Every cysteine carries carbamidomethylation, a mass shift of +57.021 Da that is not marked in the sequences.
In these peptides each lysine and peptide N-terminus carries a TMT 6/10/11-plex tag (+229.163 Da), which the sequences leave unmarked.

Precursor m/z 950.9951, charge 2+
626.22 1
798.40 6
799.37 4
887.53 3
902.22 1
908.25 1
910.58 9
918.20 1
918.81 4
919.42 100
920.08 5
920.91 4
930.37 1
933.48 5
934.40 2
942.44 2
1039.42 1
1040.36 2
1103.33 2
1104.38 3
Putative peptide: SIRPDNM[+15.9949]SEYSK 60%
Neutral mass: 1899.976 Da
Annotation: 626.22 (y3) | 798.40 (b5) | 799.37 (b5 isotope)

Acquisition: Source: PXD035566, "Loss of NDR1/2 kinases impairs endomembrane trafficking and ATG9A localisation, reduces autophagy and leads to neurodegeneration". Taxon: Mus musculus. Sample details: strain: C57BL/6J background; material: hippocampus; time: postnatal day 20; extract: total proteome (phospho-enrichment flow-through), high-pH reversed-phase fraction; tmt mix: 5 control and 5 Ndr1/2 double knockout hippocampi; fraction: high-pH fraction 4. The proteins had been digested by trypsin. The mass spectrometer used was Orbitrap Eclipse, with CID as the fragmentation method. Fragments were measured at unit resolution, so match them within 0.5 m/z.